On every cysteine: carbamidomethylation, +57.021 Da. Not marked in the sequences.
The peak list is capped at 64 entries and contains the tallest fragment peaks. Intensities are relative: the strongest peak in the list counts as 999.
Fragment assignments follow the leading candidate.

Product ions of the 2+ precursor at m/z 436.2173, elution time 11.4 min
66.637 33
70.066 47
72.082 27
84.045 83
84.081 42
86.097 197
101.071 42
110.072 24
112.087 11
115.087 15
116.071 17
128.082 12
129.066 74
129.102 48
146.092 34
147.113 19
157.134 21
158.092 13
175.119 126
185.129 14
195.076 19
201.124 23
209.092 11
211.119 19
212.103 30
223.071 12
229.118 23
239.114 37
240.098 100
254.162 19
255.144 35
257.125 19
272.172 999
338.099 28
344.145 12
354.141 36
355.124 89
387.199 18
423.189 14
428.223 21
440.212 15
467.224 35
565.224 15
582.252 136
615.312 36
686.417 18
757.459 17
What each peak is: 175.12 is y1 +R, 272.17 is y2 +P, 387.20 is y3 +D, 615.31 is y5 +DL, 257.13 is b2 +QQ, 158.09 is y1-17, 254.16 is y2-18, 255.14 is y2-17, 239.11 is b2-18, 240.10 is b2-17, 354.14 is b3-18, 355.12 is b3-17, 467.22 is b4-18, 582.25 is b5-18, 101.07 is a1, 201.12 is internal-DL-28, 229.12 is internal-DL, 344.15 is internal-DLD, 70.07 is immonium P, 84.05 is immonium Q-17, 86.10 is immonium L/I, 112.09 is immonium R-17
Hits: {"QQDLDPR": "99%"}
Molecular formula: C35H58N12O14 | Calculated mass: 870.4195 Da | Backbone bonds with an ion: 4 of 6 | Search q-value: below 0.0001 | Precursor neutral mass: 870.420 Da | Residues whose order the peaks leave open: D3-L4

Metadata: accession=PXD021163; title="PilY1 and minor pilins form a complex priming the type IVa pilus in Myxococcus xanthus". The sample is from Myxococcus xanthus DK 1622. Conditions of this sample: strain: DK1622 derivative. The enzyme used for digestion was trypsin. For these measurements the instrument was Q Exactive.